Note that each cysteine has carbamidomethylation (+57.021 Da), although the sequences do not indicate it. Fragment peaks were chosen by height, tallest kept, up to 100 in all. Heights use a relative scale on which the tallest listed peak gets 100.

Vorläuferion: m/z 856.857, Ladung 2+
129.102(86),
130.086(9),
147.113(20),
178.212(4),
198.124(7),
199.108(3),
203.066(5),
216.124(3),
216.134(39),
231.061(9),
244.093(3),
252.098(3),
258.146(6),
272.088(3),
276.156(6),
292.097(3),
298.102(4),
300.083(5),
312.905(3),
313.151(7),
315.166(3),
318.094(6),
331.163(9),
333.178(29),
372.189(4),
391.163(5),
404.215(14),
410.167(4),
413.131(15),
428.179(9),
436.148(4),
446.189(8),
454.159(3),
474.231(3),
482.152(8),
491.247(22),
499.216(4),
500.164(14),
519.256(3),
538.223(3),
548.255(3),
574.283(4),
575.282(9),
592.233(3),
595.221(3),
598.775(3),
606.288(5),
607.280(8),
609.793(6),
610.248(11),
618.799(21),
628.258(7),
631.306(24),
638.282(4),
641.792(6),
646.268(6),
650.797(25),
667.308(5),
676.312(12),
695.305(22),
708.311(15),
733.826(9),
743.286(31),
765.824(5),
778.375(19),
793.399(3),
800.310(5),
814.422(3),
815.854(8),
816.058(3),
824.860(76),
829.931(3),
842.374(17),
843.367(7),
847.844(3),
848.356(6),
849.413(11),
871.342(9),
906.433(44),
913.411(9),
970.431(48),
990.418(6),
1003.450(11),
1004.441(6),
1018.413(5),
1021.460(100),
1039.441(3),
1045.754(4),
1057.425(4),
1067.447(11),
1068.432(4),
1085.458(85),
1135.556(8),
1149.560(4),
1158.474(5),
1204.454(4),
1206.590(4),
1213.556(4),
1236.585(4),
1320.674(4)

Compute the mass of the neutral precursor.
That works out to 1711.699 Da: (m/z − 1.00728) × 2.

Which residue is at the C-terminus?
K, lysine.

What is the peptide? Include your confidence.
[-17.0265]-QAN[+0.9840]DSKN[+0.9840]GAFGM[+15.9949]SAGEK 0.95

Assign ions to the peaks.
129.102 y1-18
130.086 y1-17
147.113 y1
198.124 int SK-18
203.066 int DS
216.134 int SK
231.061 int N[+0.9840]D
244.093 int N[+0.9840]GA
258.146 y2-18
276.156 y2
292.097 int GM[+15.9949]S
298.102 b3
300.083 int N[+0.9840]DS-18
313.151 int DSK-18
315.166 y3-18
318.094 int N[+0.9840]DS
331.163 int DSK
333.178 y3
372.189 int KN[+0.9840]GA
391.163 int N[+0.9840]GAF
404.215 y4
413.131 b4
446.189 int N[+0.9840]DSK
482.152 b5-18
491.247 y5
500.164 b5
538.223 b11(2+)
574.283 y6-64
575.282 y12-64(2+)
607.280 y12(2+)
610.248 b6-18
618.799 y13-64(2+)
628.258 b6
631.306 y7-64
638.282 y6
641.792 y13-18(2+)
650.797 y13(2+)
676.312 y14-64(2+)
695.305 y7
708.311 y14(2+)
733.826 y15-64(2+)
743.286 b7
765.824 y15(2+)
778.375 y8-64
800.310 b8
824.860 precursor-64(2+)
842.374 y8
843.367 y8 13C
849.413 y9-64
871.342 b9
906.433 y10-64
913.411 y9
970.431 y10
990.418 a10
1018.413 b10
1021.460 y11-64
1057.425 b11-18
1067.447 y11-18
1068.432 y11-17
1085.458 y11
1149.560 y12-64
1158.474 b12-64
1204.454 b12-18
1213.556 y12
1236.585 y13-64